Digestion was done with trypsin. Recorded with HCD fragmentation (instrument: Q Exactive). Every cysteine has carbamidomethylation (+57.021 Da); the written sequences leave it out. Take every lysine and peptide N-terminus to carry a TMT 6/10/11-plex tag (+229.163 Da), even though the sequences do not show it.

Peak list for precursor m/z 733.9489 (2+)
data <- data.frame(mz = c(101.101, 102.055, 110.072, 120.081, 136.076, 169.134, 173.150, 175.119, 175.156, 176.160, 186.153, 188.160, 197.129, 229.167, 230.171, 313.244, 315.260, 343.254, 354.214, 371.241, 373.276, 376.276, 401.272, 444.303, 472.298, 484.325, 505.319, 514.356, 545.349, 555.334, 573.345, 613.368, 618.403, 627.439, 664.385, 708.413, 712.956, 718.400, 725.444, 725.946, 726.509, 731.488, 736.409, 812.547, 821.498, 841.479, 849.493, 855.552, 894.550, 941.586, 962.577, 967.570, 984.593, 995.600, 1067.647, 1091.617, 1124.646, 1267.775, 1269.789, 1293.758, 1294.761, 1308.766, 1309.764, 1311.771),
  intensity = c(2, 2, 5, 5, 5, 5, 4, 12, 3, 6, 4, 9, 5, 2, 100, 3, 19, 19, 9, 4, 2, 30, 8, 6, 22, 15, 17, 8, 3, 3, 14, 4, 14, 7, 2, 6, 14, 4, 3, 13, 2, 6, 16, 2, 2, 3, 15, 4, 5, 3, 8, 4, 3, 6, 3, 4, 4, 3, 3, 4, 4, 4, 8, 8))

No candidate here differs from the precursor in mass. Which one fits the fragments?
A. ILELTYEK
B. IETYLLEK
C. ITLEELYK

B
Per candidate, the matched b and y ions number 6 for A, 14 for B and 5 for C.

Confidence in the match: 0.99
Ions assigned:
ion	m/z
y1	376.276
y2	505.319
y3	618.403
y4	731.488
y5	894.550
y6	995.600
y7	1124.646
b1	343.254
b2	472.298
b3	573.345
b4	736.409
b5	849.493
b6	962.577
b7	1091.617
b3-H2O	555.334
b4-H2O	718.400
a1	315.260
a2	444.303
a3	545.349
a4	708.413
a5	821.498
immonium E	102.055
immonium Y	136.076
tag ion	230.171